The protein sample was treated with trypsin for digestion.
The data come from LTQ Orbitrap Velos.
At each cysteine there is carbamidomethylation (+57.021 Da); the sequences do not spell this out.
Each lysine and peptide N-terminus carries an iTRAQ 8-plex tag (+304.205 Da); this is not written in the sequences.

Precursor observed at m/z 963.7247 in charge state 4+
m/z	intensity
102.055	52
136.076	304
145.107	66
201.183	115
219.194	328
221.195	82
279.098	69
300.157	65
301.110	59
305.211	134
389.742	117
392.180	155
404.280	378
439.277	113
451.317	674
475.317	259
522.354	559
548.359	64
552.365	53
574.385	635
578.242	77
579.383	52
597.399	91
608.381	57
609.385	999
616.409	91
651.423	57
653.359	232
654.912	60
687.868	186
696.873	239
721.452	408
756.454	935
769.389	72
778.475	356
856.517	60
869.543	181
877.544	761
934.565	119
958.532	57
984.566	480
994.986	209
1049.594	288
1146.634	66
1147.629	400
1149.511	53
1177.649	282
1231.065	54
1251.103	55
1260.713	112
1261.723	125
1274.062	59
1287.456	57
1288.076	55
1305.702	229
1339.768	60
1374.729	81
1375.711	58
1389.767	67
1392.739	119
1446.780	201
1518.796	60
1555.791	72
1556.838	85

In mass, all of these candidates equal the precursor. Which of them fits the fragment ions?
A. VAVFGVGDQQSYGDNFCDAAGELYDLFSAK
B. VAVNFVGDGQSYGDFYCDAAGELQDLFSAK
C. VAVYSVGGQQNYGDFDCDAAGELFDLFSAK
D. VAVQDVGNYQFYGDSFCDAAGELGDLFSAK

Answer: A

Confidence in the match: very strong, 99%
Fragment matches:
102.055 → imm(E)
136.076 → imm(Y)
279.098 → internal YD
300.157 → internal GEL
305.211 → cleaved tag
392.180 → internal LYD
404.280 → b1
451.317 → y1
475.317 → b2
522.354 → y2
574.385 → b3
609.385 → y3
721.452 → b4
756.454 → y4
778.475 → b5
869.543 → y5
877.544 → b6
934.565 → b7
984.566 → y6
1049.594 → b8
1147.629 → y7
1177.649 → b9
1260.713 → y8
1261.723 → y8 iso1
1305.702 → b10
1374.729 → b11-H2O
1375.711 → b11-NH3
1392.739 → b11
1446.780 → y10
1555.791 → b12